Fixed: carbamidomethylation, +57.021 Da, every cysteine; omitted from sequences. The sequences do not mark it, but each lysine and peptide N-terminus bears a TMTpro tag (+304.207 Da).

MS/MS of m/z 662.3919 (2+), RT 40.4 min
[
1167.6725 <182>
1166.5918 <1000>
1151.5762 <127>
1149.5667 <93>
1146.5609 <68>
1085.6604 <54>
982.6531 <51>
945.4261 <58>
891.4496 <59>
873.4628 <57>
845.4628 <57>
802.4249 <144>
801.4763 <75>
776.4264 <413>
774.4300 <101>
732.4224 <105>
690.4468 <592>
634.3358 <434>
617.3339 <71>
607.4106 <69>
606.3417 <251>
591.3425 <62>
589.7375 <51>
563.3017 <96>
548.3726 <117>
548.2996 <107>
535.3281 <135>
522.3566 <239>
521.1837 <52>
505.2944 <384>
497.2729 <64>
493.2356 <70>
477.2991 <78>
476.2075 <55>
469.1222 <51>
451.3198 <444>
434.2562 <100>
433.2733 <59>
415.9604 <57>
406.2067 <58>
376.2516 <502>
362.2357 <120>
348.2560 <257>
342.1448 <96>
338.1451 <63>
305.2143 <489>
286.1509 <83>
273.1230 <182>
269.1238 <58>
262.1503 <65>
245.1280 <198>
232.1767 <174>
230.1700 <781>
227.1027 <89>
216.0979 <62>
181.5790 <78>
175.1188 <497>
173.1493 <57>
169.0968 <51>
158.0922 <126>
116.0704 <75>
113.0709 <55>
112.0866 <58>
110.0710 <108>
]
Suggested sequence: AEEPAAK
Assignment confidence: fairly high
Close rivals: none found
Modified residues: only the fixed ones | Chemical formula: C46[13C]14H100N10[15N]4O18 | Precursor error: +0.1 ppm | Matched intensity: 38% | Bonds covered: 5 of 6 | Source protein: tRNA (adenine(58)-N(1))-methyltransferase non-catalytic subunit TRM6 (Trmt6, Q8CE96) | Residues: 482-488 | Species: Mus musculus | Stretches of unproven order: P4-A5
Explained peaks: 451.3198 -> y1 | 522.3566 -> y2 | 690.4468 -> y4 | 376.2516 -> b1 | 505.2944 -> b2 | 634.3358 -> b3 | 802.4249 -> b5 | 873.4628 -> b6 | 801.4763 -> y5-H2O | 348.2560 -> a1 | 477.2991 -> a2 | 606.3417 -> a3 | 774.4300 -> a5 | 845.4628 -> a6 | 305.2143 -> intact tag

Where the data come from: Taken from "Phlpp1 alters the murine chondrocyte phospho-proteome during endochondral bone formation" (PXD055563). The sample under study is from Mus musculus. Experimental condition: material: chondrocytes; extract: total protein (unenriched); fraction: 07. Proteins were subjected to digestion with trypsin. Measurements were performed with Orbitrap Fusion Lumos as the instrument.